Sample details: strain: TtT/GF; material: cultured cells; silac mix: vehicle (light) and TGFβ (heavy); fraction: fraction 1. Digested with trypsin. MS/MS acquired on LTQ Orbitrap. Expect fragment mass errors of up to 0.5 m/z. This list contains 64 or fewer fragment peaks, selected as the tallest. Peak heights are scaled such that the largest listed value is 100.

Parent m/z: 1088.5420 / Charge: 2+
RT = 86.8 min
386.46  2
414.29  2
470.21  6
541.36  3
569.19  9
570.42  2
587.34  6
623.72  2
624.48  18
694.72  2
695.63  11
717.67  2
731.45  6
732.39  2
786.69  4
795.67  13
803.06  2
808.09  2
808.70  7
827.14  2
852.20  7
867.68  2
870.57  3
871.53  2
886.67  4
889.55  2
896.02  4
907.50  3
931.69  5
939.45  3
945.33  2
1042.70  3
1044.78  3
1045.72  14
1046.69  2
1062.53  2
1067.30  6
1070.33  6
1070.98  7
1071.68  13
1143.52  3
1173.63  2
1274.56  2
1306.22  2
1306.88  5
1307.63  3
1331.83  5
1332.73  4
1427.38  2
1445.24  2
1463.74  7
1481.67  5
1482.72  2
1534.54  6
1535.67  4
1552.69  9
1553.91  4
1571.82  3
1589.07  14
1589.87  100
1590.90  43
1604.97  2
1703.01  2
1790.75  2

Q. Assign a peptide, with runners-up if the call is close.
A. DDGVSIPGEYTSFLAPISSSK[Label:13C(6)]
Confidence in the match: confident

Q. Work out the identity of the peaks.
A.
ion	m/z
y4	414.29
y6	624.48
y7	695.63
y8	808.70
y10	1042.70
y12	1306.88
y15	1589.87
y15++	795.67
y16	1703.01
y18++	945.33
b6	587.34
b9	870.57
b14	1481.67
b15	1552.69
y15-H2O	1571.82
b6-H2O	569.19
b14-H2O	1463.74
b9 iso1	871.53
b14 iso1	1482.72
y15 iso1	1590.90

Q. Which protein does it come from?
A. Protein arginine N-methyltransferase 5 (Prmt5, Q8CIG8), residues 459 to 479.

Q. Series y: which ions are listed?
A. y4, y6, y7, y8, y10, y12, y15, y16 and y18.